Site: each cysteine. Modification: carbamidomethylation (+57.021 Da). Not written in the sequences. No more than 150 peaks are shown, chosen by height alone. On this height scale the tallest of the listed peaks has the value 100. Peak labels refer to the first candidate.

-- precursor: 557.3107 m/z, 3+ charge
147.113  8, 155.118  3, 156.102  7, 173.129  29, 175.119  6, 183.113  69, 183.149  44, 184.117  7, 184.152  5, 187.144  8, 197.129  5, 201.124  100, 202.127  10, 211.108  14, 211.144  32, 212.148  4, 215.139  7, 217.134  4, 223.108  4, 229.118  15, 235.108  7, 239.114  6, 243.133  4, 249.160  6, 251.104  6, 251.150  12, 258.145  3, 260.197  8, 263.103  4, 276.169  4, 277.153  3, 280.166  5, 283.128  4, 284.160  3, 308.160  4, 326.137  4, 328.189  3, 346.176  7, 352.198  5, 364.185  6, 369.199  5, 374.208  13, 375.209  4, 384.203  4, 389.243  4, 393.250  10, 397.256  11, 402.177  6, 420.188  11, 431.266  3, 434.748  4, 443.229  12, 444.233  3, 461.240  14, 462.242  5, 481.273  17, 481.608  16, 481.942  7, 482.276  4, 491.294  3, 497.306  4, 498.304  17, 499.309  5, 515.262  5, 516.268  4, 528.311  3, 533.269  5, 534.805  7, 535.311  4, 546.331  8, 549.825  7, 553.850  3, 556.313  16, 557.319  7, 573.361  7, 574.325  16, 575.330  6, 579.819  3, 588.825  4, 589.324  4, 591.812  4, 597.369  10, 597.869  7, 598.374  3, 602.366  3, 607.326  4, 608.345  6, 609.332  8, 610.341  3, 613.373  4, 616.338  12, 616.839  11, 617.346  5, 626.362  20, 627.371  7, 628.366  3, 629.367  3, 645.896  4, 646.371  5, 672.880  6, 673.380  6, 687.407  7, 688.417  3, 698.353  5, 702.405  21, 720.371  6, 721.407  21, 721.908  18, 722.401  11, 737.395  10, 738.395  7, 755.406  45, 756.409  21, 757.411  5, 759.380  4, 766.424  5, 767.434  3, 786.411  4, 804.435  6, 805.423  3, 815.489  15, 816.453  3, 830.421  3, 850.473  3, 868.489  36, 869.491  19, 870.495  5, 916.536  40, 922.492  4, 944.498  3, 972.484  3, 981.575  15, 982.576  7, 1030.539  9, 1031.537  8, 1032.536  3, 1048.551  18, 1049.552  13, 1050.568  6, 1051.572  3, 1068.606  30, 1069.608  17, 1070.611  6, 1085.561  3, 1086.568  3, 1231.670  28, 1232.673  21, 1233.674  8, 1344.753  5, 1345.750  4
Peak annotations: y1 147.113 | int PL-CO 183.149 | int PL-CO 13C 184.152 | int VP 197.129 | a2 201.124 | a2 13C 202.127 | b2-H2O 211.108 | int PL 211.144 | int PL 13C 212.148 | int LE-CO 215.139 | int YS-CO 223.108 | b2 229.118 | int TH 239.114 | int LE 243.133 | int LY-CO 249.160 | int YS 251.104 | int HL 251.150 | y2 260.197 | int LY 277.153 | b3-H2O 308.160 | int LYS-H2O 346.176 | int THL 352.198 | int LYS 364.185 | y6-H2O++ 369.199 | int PLY 374.208 | int PLY 13C 375.209 | y3 397.256 | y7++ 434.748 | int PLYS 461.240 | int PLYS 13C 462.242 | y4-NH3 481.273 | y4-NH3 13C 482.276 | y8++ 491.294 | y4 498.304 | y4 13C 499.309 | y9++ 534.805 | y9++ 13C 535.311 | int PLYSL 574.325 | int PLYSL 13C 575.330 | y5-NH3 609.332 | y5-NH3 13C 610.341 | y10++ 616.338 | y10++ 13C 616.839 | y10++ 13C2 617.346 | y5 626.362 | y5 13C 627.371 | y11++ 672.880 | y11++ 13C 673.380 | int PLYSLL 687.407 | y12++ 721.407 | y12++ 13C 721.908 | y6-H2O 737.395 | y6-H2O 13C 738.395 | y6 755.406 | y6 13C 756.409 | y6 13C2 757.411 | y7-H2O 850.473 | y7 868.489 | y7 13C 869.491 | y7 13C2 870.495 | y8 981.575 | y8 13C 982.576 | y9 1068.606 | y9 13C 1069.608 | y9 13C2 1070.611 | y10 1231.670 | y10 13C 1232.673 | y10 13C2 1233.674 | y11 1344.753 | y11 13C 1345.750
Candidate sequences:
- EVPLYSLLEQTHLK: confident, 99%
Chemical formula: C77H124N18O23
Error: +1.0 ppm
Share of listed intensity explained: 59%
Bonds covered: 12 of 13
Protein match: Heat shock protein 105 kDa (HSPH1, Q92598)
Measured neutral mass: 1668.910 Da

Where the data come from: The sample is from Homo sapiens. Sample details: strain: NB4; material: cells; medium: RPMI-1640; method: label-free nanoLC-MS/MS, Q Exactive, Top10 HCD. Fragmented by HCD.